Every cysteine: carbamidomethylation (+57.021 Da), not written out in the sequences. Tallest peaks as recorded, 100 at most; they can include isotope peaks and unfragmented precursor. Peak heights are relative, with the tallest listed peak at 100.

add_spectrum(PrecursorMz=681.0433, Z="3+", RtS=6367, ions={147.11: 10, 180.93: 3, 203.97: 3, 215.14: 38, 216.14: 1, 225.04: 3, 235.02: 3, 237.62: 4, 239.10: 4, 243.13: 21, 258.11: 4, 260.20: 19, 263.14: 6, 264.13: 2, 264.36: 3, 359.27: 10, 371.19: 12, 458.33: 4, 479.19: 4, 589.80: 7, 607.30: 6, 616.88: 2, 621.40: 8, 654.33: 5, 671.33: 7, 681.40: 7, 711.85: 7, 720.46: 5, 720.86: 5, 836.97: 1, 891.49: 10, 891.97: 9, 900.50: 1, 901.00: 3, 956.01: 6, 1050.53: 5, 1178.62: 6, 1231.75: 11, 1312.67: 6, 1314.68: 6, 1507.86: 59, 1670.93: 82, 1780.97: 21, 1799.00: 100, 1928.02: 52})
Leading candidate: LEQYFERINQVYVVLK
Match probability: 99%
Calculated mass: 2040.1044 Da | Share of listed intensity explained: 81% | Cleavages seen: 11 of 15 | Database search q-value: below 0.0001 | Neutral mass: 2040.108 Da | Order not shown by the fragments: F5-E6, R7-Q10
Fragment ions:
147.11	y1
260.20	y2
359.27	y3
458.33	y4
621.40	y5
720.46	y6
1231.75	y10
1507.86	y12
1670.93	y13
1799.00	y14
1928.02	y15
243.13	b2
371.19	b3
1780.97	y14-H2O
891.49	y14-NH3++
956.01	y15-NH3++
215.14	a2
258.11	int EQ
263.14	int VY
216.14	a2 isotope

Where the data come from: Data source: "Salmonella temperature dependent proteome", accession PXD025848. The sample was prepared from Salmonella enterica subsp. enterica serovar Typhimurium str. 14028S. Late-log cells lysed in 9.3 M urea; DTT reduction, iodoacetamide alkylation, LysC/trypsin digestion; nano-LC on PepMap C18 (50 cm, 180 min gradient) with Q Exactive Plus, data-dependent MS/MS, label-free quantification. Conditions of this sample: strain: 14028s (NCTC 12023); genotype: wild type; material: whole cell lysate; treatment: growth temperature 20 °C; medium: LB medium. Digestion of the proteins employed trypsin.